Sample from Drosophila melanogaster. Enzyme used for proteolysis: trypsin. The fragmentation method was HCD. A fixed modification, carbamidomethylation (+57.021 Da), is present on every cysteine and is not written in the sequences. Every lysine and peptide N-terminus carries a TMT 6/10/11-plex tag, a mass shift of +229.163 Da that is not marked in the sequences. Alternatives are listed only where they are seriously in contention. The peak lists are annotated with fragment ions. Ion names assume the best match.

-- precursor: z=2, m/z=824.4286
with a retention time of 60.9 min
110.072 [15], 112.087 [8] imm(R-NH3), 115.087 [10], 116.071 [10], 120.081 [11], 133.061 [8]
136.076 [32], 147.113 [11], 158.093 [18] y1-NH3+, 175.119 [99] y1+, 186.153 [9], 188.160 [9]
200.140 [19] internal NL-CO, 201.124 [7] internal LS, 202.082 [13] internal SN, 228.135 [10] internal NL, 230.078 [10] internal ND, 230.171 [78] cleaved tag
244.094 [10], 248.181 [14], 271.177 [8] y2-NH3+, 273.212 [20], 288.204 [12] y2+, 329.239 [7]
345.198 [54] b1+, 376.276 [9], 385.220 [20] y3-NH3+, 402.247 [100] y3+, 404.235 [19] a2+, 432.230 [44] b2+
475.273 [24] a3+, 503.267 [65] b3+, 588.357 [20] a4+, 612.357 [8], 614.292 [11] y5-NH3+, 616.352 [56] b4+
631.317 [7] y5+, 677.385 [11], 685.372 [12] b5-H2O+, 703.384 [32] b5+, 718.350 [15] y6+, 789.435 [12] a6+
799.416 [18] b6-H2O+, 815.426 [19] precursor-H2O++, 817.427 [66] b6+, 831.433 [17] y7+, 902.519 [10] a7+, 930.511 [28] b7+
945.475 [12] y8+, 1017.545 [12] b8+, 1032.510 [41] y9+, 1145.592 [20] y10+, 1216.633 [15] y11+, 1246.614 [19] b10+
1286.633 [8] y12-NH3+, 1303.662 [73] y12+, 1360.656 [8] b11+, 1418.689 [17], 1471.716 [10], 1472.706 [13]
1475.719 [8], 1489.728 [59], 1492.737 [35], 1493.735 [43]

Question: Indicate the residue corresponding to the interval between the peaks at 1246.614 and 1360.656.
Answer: Observed difference: 114.042. Matching residue: asparagine (N). Residue mass: 114.043.

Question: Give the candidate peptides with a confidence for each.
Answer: DSALSNLSNDNIR [99%]

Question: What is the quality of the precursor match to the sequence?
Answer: A theoretical m/z of 824.4286 puts the error at 0.0 ppm.

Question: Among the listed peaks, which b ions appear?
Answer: b1, b2, b3, b4, b5, b6, b7, b8, b10 and b11.

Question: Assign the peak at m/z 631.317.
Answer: At m/z 631.317: y5+, corresponding to the last 5 residues (NDNIR), charge 1+.